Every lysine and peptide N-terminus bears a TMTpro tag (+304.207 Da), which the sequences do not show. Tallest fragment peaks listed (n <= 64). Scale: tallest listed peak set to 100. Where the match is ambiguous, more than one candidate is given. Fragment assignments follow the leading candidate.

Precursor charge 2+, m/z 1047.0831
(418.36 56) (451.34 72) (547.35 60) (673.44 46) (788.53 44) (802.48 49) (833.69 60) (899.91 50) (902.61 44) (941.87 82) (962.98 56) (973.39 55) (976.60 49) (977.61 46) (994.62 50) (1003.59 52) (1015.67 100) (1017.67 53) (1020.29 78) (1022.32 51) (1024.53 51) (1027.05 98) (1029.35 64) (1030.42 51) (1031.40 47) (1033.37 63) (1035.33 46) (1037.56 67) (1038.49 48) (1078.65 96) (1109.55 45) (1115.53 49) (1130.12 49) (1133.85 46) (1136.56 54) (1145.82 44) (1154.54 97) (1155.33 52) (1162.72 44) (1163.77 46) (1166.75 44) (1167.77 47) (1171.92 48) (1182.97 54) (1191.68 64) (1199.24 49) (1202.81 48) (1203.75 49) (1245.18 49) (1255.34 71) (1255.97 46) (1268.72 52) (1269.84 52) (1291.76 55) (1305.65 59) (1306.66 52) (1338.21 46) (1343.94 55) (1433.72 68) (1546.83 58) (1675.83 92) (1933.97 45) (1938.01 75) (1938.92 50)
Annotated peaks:
y6	673.44
y7	802.48
y9	1078.65
y10	1191.68
y11	1305.65
y12	1433.72
y13	1546.83
y14	1675.83
b1	418.36
b2	547.35
b4	788.53
b5	902.61
b6	1015.67
b7	1162.72
b8	1291.76
y11 13C	1306.66
Proposed peptide: IEIQNIFEEAQSLVR
Conf.: very high, 99%
Modified residues: only the fixed ones; Calculated mass: 2092.1489 Da; Bond coverage: 9 of 14; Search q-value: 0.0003; Species: Homo sapiens; Order not fixed by the main ion series: A10-R15

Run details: Source species: Homo sapiens. The protease used was trypsin. The measurements used Orbitrap Fusion Lumos as the mass spectrometer and CID for fragmentation. Fragment m/z values are accurate only to about 0.5.